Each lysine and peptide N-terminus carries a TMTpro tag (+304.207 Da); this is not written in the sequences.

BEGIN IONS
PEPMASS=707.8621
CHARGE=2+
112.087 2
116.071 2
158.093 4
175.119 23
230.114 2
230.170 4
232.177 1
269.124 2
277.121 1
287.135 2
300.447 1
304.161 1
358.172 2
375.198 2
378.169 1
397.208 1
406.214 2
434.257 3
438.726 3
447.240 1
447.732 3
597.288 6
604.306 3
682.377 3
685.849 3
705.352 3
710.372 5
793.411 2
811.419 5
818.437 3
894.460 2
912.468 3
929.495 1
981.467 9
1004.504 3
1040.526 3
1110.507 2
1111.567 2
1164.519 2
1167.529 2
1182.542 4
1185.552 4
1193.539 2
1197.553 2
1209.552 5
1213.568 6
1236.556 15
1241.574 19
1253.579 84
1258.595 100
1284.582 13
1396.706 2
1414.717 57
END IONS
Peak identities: y1+ (175.119), y2+ (304.161), y3+ (375.198), y5+ (604.306), y6+ (705.352), y7+ (818.437), y8+ (981.467), b1+ (434.257), b2+ (597.288), b3+ (710.372), b4+ (811.419), b5+ (912.468), b6+ (1040.526), b7+ (1111.567), y1-NH3+ (158.093), y2-NH3+ (287.135), y3-NH3+ (358.172), b4-H2O+ (793.411), b5-H2O+ (894.460), a3+ (682.377), prec+ (1414.717), imm. R-NH3 (112.087)
Interpretation: EM(diox)LTTQAER - 90%
Mass error: +0.2 ppm | Matched intensity: 33% | Cleavages seen: 8 of 8 | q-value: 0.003 | Protein match: Myosin regulatory light chain 2, ventricular/cardiac muscle isoform (MYL2, P10916) | Order not fixed by the main ion series: none

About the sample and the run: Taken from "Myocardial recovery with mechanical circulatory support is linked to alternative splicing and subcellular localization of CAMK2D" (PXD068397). Sample: Homo sapiens. Digest: trypsin. Measurements were performed with Q Exactive HF-X as the instrument. Charge deconvolution was applied to those fragments whose charge was readable.